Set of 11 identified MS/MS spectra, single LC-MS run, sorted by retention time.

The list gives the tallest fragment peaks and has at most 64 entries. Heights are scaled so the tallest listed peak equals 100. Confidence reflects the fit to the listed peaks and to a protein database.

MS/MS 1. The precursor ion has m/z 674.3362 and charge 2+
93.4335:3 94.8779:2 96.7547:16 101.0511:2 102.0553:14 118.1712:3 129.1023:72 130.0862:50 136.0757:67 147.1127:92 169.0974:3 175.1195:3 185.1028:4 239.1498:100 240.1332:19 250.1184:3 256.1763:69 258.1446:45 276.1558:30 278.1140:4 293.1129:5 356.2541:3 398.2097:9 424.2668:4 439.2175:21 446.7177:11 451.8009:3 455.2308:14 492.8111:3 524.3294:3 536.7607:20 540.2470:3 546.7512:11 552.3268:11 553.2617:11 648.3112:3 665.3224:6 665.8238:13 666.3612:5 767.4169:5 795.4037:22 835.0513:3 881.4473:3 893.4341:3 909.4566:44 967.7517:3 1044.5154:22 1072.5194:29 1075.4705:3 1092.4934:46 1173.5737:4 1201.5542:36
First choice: VRPAQNENYEK (99%)
Cleavages seen: 8 of 10; Order not fixed by the main ion series: V1-R2, P3-A4
Labelled peaks:
m/z 239.1498: b2-NH3
m/z 147.1127: y1
m/z 129.1023: y1-H2O
m/z 256.1763: b2
m/z 136.0757: imm Y
m/z 130.0862: y1-NH3
m/z 1092.4934: y9
m/z 258.1446: y2-H2O
m/z 909.4566: b8
m/z 1201.5542: b10
m/z 276.1558: y2
m/z 1072.5194: b9
m/z 1044.5154: a9
m/z 795.4037: b7
m/z 439.2175: y3
m/z 536.7607: b9 2+
m/z 102.0553: imm E
m/z 455.2308: b8 2+
m/z 665.8238: prec-NH3 2+
m/z 546.7512: y9 2+
m/z 446.7177: b8-NH3 2+
m/z 552.3268: b5
m/z 553.2617: y4
m/z 398.2097: b7 2+
m/z 665.3224: prec-H2O 2+
m/z 293.1129: int(YE)
m/z 767.4169: a7
m/z 666.3612: b6
m/z 424.2668: b4
m/z 278.1140: int(NY)
m/z 1075.4705: y9-NH3
m/z 169.0974: int(PA)
m/z 250.1184: int(NY-CO)
m/z 524.3294: a5

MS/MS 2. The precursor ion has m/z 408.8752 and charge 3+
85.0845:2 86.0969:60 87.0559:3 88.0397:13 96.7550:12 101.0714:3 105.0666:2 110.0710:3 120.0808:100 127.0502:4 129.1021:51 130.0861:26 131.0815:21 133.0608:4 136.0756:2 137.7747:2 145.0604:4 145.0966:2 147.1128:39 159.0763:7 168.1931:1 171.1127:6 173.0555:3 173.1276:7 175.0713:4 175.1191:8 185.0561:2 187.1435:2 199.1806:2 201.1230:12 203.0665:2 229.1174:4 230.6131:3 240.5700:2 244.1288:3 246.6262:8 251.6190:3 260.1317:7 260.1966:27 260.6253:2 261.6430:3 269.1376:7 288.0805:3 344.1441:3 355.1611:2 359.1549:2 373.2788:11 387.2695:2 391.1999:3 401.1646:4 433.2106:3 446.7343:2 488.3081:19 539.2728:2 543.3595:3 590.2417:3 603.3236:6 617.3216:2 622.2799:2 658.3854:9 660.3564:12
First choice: FKDSSGDDIIK (99%)
Cleavages seen: 8 of 10; Order not fixed by the main ion series: K2-D3
Labelled peaks:
m/z 120.0808: imm F
m/z 86.0969: imm L/I
m/z 129.1021: y1-H2O
m/z 147.1128: y1
m/z 260.1966: y2
m/z 130.0861: y1-NH3
m/z 488.3081: y4
m/z 88.0397: imm D
m/z 660.3564: y6
m/z 201.1230: int(DI-CO)
m/z 373.2788: y3
m/z 603.3236: y5
m/z 127.0502: int(SG-H2O)
m/z 229.1174: int(DI)
m/z 145.0604: int(SG)
m/z 175.0713: int(SS)
m/z 401.1646: int(GDDI)
m/z 173.0555: int(GD)
m/z 244.1288: int(KD)
m/z 391.1999: b3
m/z 288.0805: int(GDD)
m/z 230.6131: b4-H2O 2+
m/z 344.1441: int(DDI)
m/z 187.1435: y3 2+
m/z 622.2799: b6
m/z 203.0665: int(DS)
m/z 185.0561: int(DS-H2O)
m/z 539.2728: y10 2+

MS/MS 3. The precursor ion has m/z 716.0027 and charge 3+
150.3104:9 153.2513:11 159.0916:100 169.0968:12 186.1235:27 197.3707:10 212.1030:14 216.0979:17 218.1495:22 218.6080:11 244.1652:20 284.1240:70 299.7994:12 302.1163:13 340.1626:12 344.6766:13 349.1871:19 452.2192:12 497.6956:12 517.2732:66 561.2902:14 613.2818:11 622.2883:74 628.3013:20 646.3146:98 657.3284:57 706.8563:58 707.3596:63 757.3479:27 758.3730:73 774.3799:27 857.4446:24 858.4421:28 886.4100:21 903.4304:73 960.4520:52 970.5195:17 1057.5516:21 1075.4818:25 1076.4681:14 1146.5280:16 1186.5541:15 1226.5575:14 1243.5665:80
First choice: YGKPNQNTPADWQENGQAK (99%)
Cleavages seen: 10 of 18; Order not fixed by the main ion series: Y1-K3, P4-Q6, N7-T8, N15-Q17, A18-K19
Labelled peaks:
m/z 159.0916: imm W
m/z 646.3146: y6
m/z 1243.5665: y11
m/z 622.2883: y11 2+
m/z 903.4304: b8
m/z 284.1240: int(PAD)
m/z 517.2732: y5
m/z 960.4520: y8
m/z 757.3479: y7-NH3
m/z 186.1235: int(GK)
m/z 774.3799: y7
m/z 1075.4818: y9
m/z 218.1495: y2
m/z 886.4100: b8-NH3
m/z 628.3013: y6-H2O
m/z 349.1871: b3
m/z 216.0979: int(NT)
m/z 1146.5280: y10
m/z 1186.5541: b11
m/z 212.1030: int(PN)
m/z 344.6766: b6 2+
m/z 452.2192: b8 2+
m/z 169.0968: int(PA)
m/z 340.1626: int(PNQ)
m/z 613.2818: y11-H2O 2+

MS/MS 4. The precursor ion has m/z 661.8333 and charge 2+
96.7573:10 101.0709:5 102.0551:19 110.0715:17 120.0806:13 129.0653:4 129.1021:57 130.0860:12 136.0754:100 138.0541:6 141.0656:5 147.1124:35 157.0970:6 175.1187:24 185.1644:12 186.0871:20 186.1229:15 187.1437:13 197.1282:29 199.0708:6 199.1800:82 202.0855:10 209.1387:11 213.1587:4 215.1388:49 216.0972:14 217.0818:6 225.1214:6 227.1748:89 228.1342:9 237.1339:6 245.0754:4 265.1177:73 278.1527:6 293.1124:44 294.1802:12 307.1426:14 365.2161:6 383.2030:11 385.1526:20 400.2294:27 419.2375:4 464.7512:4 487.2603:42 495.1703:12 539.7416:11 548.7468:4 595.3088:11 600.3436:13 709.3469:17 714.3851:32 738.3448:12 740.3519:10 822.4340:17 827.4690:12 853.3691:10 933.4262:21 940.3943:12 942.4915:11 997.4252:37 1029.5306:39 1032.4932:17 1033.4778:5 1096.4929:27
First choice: ILVGSDTM(ox)DTVR (99%)
Cleavages seen: 6 of 11; Order not fixed by the main ion series: T7-V11
Labelled peaks:
m/z 227.1748: b2
m/z 199.1800: a2
m/z 997.4252: y9
m/z 1096.4929: y10
m/z 175.1187: y1
m/z 933.4262: y9-CH4SO
m/z 1032.4932: y10-CH4SO
m/z 738.3448: y6
m/z 940.3943: y8
m/z 539.7416: y10-H2O 2+
m/z 853.3691: y7
m/z 548.7468: y10 2+
Apparently also in the isolation window: EIGKNTDEDGTINTEAFK, 3+, precursor 661.32. Ions: y1 147.1124, y2 294.1802, y3 365.2161, y5 595.3088, y6 709.3469, y7 822.4340

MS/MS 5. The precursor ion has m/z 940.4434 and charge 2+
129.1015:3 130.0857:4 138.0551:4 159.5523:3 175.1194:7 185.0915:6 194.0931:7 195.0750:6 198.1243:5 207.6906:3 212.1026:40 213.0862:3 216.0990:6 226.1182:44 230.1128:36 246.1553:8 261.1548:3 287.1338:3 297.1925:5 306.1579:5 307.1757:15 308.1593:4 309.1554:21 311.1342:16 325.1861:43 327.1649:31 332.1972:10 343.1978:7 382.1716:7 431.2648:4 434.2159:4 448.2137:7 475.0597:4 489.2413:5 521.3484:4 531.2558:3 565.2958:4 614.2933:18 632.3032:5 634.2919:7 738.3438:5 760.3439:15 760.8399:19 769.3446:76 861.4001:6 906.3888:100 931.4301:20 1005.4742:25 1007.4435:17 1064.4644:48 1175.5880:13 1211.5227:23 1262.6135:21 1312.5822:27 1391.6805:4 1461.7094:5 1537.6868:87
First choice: QTIPQTFGTPGTGC(cam)QMR (99%)
Cleavages seen: 10 of 16; Order not fixed by the main ion series: Q1-T2, P4-Q5, P10-C14
Labelled peaks:
m/z 906.3888: y8
m/z 1537.6868: y14
m/z 769.3446: y14 2+
m/z 1064.4644: y10
m/z 226.1182: int(PQ)
m/z 325.1861: b3-H2O
m/z 212.1026: b2-H2O
m/z 230.1128: b2
m/z 327.1649: int(PQT)
m/z 1312.5822: y12
m/z 1211.5227: y11
m/z 309.1554: int(PQT-H2O)
m/z 931.4301: prec-H2O 2+
m/z 760.8399: y14-NH3 2+
m/z 1007.4435: y9
m/z 760.3439: y14-H2O 2+
m/z 343.1978: b3
m/z 175.1194: y1
m/z 216.0990: int(GTG)
m/z 198.1243: int(PQ-CO)
m/z 632.3032: int(PQTFGT)
m/z 306.1579: y2
m/z 434.2159: y3
m/z 531.2558: int(PQTFG)
m/z 213.0862: b2-NH3

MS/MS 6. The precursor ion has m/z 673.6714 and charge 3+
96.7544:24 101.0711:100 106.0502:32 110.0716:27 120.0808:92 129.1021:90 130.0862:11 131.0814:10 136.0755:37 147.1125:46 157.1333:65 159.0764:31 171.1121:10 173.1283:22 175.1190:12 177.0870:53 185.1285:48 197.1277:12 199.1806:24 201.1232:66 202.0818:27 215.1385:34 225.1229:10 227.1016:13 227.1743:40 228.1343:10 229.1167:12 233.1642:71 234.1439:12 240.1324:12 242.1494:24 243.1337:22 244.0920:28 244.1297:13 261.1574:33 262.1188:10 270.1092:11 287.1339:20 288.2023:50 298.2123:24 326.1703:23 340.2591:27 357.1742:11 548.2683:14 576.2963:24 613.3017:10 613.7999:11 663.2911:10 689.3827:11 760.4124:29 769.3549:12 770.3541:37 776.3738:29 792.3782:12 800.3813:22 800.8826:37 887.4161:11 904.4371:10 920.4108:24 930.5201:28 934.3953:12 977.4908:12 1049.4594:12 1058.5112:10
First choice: QKELDQLM(ox)LQLDGTENK (90%)
Cleavages seen: 6 of 16; Order not fixed by the main ion series: Q1-L9, G13-E15
Labelled peaks:
m/z 101.0711: a1
m/z 120.0808: b2-H2O 2+
m/z 129.1021: y1-H2O
m/z 147.1125: y1
m/z 261.1574: y2
m/z 776.3738: y7
m/z 548.2683: y5
m/z 244.1297: y2-NH3
m/z 240.1324: b2-NH3
m/z 887.4161: y8-NH3
m/z 613.7999: b10-NH3 2+
m/z 357.1742: int(LDQ)
m/z 130.0862: y1-NH3
m/z 904.4371: y8
m/z 663.2911: y6
m/z 131.0814: y2 2+

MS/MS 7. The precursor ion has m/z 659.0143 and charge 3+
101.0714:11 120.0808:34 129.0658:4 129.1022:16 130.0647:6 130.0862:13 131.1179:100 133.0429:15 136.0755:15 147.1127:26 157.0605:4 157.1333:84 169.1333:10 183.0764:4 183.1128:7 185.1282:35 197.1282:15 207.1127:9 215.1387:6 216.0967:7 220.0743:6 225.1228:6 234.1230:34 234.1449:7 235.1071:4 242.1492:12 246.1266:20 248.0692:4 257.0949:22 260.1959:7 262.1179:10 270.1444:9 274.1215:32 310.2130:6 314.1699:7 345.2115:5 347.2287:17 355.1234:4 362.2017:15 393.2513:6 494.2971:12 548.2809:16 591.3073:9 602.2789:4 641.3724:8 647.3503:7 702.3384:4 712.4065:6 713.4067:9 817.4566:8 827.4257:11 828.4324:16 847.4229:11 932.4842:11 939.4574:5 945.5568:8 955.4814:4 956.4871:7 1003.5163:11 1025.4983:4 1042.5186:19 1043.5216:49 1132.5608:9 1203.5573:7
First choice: NFPVITITNQGAQGTASQK (90%)
Cleavages seen: 5 of 18; Order not fixed by the main ion series: N1-F2, P3-Q10, G11-Q13, G14-A16, S17-Q18
Labelled peaks:
m/z 120.0808: imm F
m/z 234.1230: a2
m/z 147.1127: y1
m/z 129.1022: y1-H2O
m/z 362.2017: y3
m/z 130.0862: y1-NH3
m/z 101.0714: imm Q
m/z 847.4229: y9
m/z 262.1179: b2
m/z 591.3073: y6
m/z 702.3384: y7-NH3
Apparently also in the isolation window: AIEADGLVWGASK, 2+, precursor 658.85. Ions: b2 185.1282, y2 234.1449, b3 314.1699, y5 548.2809, y6 647.3503, y8 817.4566, y9 932.4842, b9 955.4814, y10 1003.5163, y11 1132.5608

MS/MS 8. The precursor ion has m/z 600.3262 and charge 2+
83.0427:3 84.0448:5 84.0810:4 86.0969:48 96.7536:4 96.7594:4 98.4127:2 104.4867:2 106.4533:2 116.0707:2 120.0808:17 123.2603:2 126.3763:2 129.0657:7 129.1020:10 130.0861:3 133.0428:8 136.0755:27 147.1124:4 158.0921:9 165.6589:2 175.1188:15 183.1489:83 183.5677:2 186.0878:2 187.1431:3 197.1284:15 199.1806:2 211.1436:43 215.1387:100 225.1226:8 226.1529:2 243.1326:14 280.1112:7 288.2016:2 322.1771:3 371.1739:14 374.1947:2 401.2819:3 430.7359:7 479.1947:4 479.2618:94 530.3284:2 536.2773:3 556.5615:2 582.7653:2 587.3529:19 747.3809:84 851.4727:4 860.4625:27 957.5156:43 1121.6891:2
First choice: EIPLC(cam)GEIIR (99%)
Cleavages seen: 8 of 9; Order not fixed by the main ion series: E1-I2
Labelled peaks:
m/z 215.1387: a2
m/z 479.2618: y8 2+
m/z 747.3809: y6
m/z 183.1489: int(IP-CO)
m/z 86.0969: imm L/I
m/z 211.1436: int(IP)
m/z 957.5156: y8
m/z 860.4625: y7
m/z 587.3529: y5
m/z 175.1188: y1
m/z 371.1739: int(PLC(cam))
m/z 243.1326: b2
m/z 158.0921: y1-NH3
m/z 133.0428: imm C(cam)
m/z 225.1226: b2-H2O
m/z 430.7359: y7 2+
m/z 84.0448: imm E-H2O
m/z 401.2819: y3
m/z 322.1771: b3-H2O
m/z 374.1947: y6 2+
m/z 288.2016: y2
m/z 530.3284: y4

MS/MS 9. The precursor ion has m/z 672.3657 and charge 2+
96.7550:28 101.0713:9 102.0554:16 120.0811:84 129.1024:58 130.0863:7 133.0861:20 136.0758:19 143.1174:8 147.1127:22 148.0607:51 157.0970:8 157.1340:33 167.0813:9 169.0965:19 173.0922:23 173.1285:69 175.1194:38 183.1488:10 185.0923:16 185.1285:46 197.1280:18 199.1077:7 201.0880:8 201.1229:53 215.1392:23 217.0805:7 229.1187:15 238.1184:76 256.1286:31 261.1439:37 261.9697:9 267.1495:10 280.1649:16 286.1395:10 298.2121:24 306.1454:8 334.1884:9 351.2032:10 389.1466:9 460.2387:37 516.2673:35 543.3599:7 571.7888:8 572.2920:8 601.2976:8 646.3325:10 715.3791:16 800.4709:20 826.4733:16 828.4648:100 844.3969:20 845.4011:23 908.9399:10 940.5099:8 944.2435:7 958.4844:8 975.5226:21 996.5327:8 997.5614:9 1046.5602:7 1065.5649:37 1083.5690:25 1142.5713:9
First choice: KVVC(cam)LDIPASIE (90%)
Cleavages seen: 4 of 11; Order not fixed by the main ion series: K1-D6, P8-S10
Labelled peaks:
m/z 828.4648: b7
m/z 238.1184: int(PAS-H2O)
m/z 148.0607: y1
m/z 1065.5649: b10-H2O
m/z 261.1439: y2
m/z 516.2673: y5
m/z 256.1286: int(PAS)
m/z 800.4709: a7
m/z 102.0554: imm E
m/z 715.3791: b6
m/z 389.1466: int(C(cam)LD)

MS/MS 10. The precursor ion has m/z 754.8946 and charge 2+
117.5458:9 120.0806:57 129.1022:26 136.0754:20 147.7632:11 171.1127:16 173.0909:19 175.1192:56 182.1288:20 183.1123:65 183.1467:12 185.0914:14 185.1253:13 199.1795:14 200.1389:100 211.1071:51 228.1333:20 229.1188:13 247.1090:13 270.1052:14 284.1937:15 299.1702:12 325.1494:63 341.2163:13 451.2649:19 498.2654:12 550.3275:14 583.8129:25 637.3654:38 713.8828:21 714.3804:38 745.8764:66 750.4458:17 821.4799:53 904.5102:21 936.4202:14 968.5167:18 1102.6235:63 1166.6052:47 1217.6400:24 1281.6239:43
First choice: QVDPTM(ox)ALSVYLR (99%)
Cleavages seen: 9 of 12; Order not fixed by the main ion series: Q1-V2, P4-T5, Y11-L12
Labelled peaks:
m/z 200.1389: a2
m/z 745.8764: prec-H2O 2+
m/z 325.1494: b3-H2O
m/z 1102.6235: y10-CH4SO
m/z 175.1192: y1
m/z 821.4799: y7
m/z 211.1071: b2-NH3
m/z 1166.6052: y10
m/z 1281.6239: y11
m/z 637.3654: y5
m/z 583.8129: y10 2+
m/z 1217.6400: y11-CH4SO
m/z 228.1333: b2
m/z 136.0754: imm Y
m/z 451.2649: y3
m/z 968.5167: y8
m/z 750.4458: y6
m/z 550.3275: y4

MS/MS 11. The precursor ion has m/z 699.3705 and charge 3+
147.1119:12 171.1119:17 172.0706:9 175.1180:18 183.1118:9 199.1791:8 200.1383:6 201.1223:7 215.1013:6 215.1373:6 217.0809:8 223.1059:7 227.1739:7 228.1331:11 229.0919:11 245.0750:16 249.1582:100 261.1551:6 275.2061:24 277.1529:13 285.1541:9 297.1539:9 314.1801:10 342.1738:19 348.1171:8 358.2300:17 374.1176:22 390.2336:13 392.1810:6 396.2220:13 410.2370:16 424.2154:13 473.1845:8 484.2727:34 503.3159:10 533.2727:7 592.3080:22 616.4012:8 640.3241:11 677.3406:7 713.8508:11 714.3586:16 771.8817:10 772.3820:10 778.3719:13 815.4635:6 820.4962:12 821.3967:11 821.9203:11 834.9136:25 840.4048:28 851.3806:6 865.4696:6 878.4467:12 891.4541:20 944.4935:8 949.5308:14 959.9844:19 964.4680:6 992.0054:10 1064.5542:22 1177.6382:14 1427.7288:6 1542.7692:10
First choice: LLEYVDQAVAEGATLVYGGK (90%)
Cleavages seen: 7 of 19; Order not fixed by the main ion series: E3-V9, A10-E11, G12-V16
Labelled peaks:
m/z 396.2220: y8-NH3 2+
m/z 424.2154: y4
m/z 147.1119: y1
m/z 992.0054: y19 2+
m/z 199.1791: a2
m/z 533.2727: y11 2+
m/z 227.1739: b2
m/z 865.4696: y9
m/z 261.1551: y3

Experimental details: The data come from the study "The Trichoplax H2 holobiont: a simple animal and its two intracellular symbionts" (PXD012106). Sampled organism(s): Trichoplax sp. H2. Enzymatic digestion was performed using trypsin. Fragmentation was carried out by HCD, with Q Exactive as the instrument.